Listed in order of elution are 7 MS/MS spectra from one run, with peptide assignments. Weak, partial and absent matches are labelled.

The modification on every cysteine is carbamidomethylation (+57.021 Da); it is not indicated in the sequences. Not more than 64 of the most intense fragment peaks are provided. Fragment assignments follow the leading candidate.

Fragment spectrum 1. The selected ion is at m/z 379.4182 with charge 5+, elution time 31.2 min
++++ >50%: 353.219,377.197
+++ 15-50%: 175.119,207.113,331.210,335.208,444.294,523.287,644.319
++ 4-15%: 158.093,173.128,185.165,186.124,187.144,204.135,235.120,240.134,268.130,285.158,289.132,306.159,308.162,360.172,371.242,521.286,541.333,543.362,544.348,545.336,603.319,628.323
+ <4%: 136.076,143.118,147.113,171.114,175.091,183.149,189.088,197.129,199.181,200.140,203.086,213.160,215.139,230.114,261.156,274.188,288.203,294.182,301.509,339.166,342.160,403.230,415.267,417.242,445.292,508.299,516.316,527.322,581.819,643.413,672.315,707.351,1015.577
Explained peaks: 175.119 y1 +R, 274.188 y2 +V, 331.210 y3 +G, 444.294 y4 +I, 543.362 y5 +V, 415.267 y8(2+) +TGK, 508.299 y10(2+) +GE, 417.242 y12(3+) +PH, 158.093 y1-NH3, 189.088 a2
Assignment: DTSLKVPHGETGKVIGVR, highly likely, 90%

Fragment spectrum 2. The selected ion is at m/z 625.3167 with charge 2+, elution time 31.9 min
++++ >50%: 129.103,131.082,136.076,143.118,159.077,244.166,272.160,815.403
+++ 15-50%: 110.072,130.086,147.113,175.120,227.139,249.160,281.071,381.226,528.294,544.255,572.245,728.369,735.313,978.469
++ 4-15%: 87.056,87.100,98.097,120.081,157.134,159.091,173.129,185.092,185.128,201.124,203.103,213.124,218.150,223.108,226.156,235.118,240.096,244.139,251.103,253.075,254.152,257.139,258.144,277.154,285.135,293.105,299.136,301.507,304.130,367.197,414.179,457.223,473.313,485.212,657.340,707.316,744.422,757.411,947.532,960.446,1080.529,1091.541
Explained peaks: 147.113 y1 +K, 244.166 y2 +P, 381.226 y3 +H, 528.294 y4 +F, 657.340 y5 +E, 728.369 y6 +A, 815.403 y7 +S, 978.469 y8 +Y, 1091.541 y9 +L, 159.077 b2 +SA, 272.160 b3 +L, 129.103 y1-H2O, 130.086 y1-NH3, 226.156 y2-H2O, 227.139 y2-NH3, 960.446 y8-H2O, 254.152 b3-H2O, 131.082 a2, 157.134 AL-CO internal, 185.128 AL internal, 223.108 YS-CO internal, 235.118 HP internal, 249.160 LY-CO internal, 251.103 YS internal, 257.139 FH-CO internal, 277.154 LY internal, 285.135 FH internal, 414.179 EFH internal, 485.212 AEFH internal, 110.072 immonium H, 120.081 immonium F, 136.076 immonium Y
Assignment: SALYSAEFHPK, almost certain, 99%

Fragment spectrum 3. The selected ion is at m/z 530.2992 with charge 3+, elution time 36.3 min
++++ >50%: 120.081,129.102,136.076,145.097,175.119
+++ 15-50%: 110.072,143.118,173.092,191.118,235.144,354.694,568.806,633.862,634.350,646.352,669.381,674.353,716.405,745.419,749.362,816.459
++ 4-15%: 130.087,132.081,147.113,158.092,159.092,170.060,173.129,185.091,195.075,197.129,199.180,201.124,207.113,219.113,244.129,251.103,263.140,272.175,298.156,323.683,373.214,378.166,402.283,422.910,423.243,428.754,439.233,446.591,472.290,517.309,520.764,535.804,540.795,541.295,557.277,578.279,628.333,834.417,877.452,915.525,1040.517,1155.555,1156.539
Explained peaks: 147.113 y1 +K, 402.283 y3 +RV, 517.309 y4 +D, 646.352 y5 +E, 323.683 y5(2+), 745.419 y6 +V, 373.214 y6(2+), 816.459 y7 +A, 915.525 y8 +V, 674.353 b6, 129.102 y1-H2O, 130.087 y1-NH3, 557.277 b5-H2O
Assignment: MDKTVVVAVEDRVK, almost certain, 99%

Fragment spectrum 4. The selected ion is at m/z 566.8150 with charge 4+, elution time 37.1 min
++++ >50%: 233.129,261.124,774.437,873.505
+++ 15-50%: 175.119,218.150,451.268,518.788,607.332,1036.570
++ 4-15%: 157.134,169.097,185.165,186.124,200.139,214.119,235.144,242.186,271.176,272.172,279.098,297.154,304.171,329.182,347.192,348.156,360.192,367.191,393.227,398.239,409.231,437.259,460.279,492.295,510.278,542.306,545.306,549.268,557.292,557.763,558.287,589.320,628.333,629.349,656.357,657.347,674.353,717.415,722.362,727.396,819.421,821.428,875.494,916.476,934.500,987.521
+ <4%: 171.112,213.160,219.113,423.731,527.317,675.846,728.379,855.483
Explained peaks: 175.119 y1 +R, 272.172 y2 +P, 409.231 y3 +H, 510.278 y4 +T, 607.332 y5 +P, 304.171 y5(2+), 722.362 y6 +D, 821.428 y7 +V, 214.119 b3 +AAA, 589.320 y5-H2O, 629.349 y11-NH3(2+), 657.347 b13-NH3(2+), 186.124 a3
Assignment: AAAATPDRVHQLVLVDPTHPR, highly likely, 90%

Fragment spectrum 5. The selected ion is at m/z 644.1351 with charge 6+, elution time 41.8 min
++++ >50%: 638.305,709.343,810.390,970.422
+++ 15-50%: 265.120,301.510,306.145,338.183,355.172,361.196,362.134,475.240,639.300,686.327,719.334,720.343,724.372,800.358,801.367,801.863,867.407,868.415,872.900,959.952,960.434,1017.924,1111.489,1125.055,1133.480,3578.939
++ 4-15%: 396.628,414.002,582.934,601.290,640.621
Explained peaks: 338.183 y2 +YR, 475.240 y3 +H, 638.305 y4 +Y, 709.343 y5 +A, 355.172 y5(2+), 810.390 y6 +T, 970.422 y7 +C, 1133.480 y8 +Y, 582.934 y14(3+), 362.134 b3-H2O, 265.120 TY internal
Assignment: DTYTGTLHTLHGSTIEVDGDRAGVETYCTAYHYR, about even, 60%; alternatively something else, about even, 40%

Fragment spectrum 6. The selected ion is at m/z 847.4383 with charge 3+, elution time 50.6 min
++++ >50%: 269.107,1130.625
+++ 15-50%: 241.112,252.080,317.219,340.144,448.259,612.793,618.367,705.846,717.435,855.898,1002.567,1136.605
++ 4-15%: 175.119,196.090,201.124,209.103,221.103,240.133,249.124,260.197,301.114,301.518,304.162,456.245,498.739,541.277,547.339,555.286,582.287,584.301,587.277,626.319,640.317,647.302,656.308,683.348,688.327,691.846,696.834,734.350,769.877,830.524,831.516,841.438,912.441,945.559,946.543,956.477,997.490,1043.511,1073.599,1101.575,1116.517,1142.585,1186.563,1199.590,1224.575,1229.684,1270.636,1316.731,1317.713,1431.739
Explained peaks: 260.197 y2 +LK, 317.219 y3 +G, 448.259 y4 +M, 618.367 y6 +AV, 717.435 y7 +V, 830.524 y8 +I, 945.559 y9 +D, 1002.567 y10 +G, 1073.599 y11 +A, 1130.625 y12 +G, 1229.684 y13 +V, 1316.731 y14 +S, 1431.739 y15 +D, 1136.605 y22(2+), 269.107 b2 +MH, 340.144 b3 +A, 582.287 b5 +NK, 498.739 b8(2+) +REE, 555.286 b9(2+) +I, 1224.575 b10 +D, 612.793 b10(2+), 656.308 b11(2+) +S, 705.846 b12(2+) +V, 734.350 b13(2+) +G, 769.877 b14(2+) +A, 855.898 b16(2+) +GD, 912.441 b17(2+) +I, 997.490 b19(2+) +VA, 647.302 b11-H2O(2+), 696.834 b12-H2O(2+), 241.112 a2, 841.438 precursor-H2O(3+), 209.103 HA internal, 301.114 GAGD internal
Assignment: MHANKREEIDSVGAGDIVAVMGLK, almost certain, 99%

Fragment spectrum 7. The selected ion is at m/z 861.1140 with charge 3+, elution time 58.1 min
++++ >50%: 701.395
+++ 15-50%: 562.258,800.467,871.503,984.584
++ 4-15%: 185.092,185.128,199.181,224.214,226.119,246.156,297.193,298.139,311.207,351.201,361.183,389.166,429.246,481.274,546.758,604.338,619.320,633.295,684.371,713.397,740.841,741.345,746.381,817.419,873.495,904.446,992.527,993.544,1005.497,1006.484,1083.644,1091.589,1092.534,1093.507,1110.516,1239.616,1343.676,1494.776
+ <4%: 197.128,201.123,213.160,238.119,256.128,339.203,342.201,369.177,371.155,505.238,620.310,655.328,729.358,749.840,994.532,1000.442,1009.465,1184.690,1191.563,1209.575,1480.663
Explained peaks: 604.338 y5, 701.395 y6 +P, 351.201 y6(2+), 800.467 y7 +V, 871.503 y8 +A, 984.584 y9 +L, 1083.644 y10 +V, 1184.690 y11 +T, 389.166 b4, 749.840 b15(2+), 684.371 y6-NH3, 342.201 y6-H2O(2+), 256.128 b3-H2O, 371.155 b4-H2O, 1480.663 b15-H2O, 740.841 b15-H2O(2+), 185.092 PS internal, 185.128 AL internal, 197.128 VP internal, 201.123 TV internal, 213.160 VL internal, 298.139 PAE internal, 369.177 PAEA internal, 619.320 PAEALH internal, 741.345 b15-H2O(2+)+i
Assignment: ATTDPAEALHGADFTVLAVPSQTLR, highly likely, 90%

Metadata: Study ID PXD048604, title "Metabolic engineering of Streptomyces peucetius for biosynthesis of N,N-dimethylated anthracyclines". This one is from Streptomyces peucetius subsp. caesius. The peptides result from digestion with trypsin. MS instrument: Q Exactive HF | fragmentation: HCD.